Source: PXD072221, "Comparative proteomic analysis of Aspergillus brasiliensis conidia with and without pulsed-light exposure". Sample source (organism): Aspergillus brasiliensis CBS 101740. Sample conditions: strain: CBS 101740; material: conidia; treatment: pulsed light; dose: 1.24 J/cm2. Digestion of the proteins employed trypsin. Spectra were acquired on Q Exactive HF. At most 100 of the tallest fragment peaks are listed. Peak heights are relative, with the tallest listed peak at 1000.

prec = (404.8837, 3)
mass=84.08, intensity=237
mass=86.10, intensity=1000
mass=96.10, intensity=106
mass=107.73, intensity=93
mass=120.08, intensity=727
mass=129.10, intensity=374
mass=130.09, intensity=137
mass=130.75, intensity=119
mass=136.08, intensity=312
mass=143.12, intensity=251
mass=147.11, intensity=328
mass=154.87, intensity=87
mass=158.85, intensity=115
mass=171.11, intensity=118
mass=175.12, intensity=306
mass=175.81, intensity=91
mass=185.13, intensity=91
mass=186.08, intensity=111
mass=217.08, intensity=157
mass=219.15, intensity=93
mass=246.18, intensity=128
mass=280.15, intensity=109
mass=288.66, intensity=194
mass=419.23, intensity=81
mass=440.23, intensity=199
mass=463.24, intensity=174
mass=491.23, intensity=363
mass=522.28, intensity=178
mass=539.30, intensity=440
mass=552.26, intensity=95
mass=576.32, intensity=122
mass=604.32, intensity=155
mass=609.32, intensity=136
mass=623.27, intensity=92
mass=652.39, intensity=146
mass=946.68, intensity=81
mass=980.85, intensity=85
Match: YRGNLSEFVK
P(correct): 99%
Modifications: none | Formula: C55H85N15O16 | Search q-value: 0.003 | From protein: ABC transporter domain-containing protein (ASPBRDRAFT_29354, A0A1L9UKX1) | Residues: 644-653 | Protein's organism: Aspergillus brasiliensis | Neutral mass: 1211.629 Da | Stretches of unproven order: Y1-N4, S6-F8
Peak identities:
mz,ion
84.08,immonium K-NH3
86.10,immonium L/I
120.08,immonium F
129.10,y1-H2O
130.09,y1-NH3
136.08,immonium Y
147.11,y1
217.08,int SE
246.18,y2
463.24,a4
491.23,b4
576.32,a5
604.32,b5
609.32,y5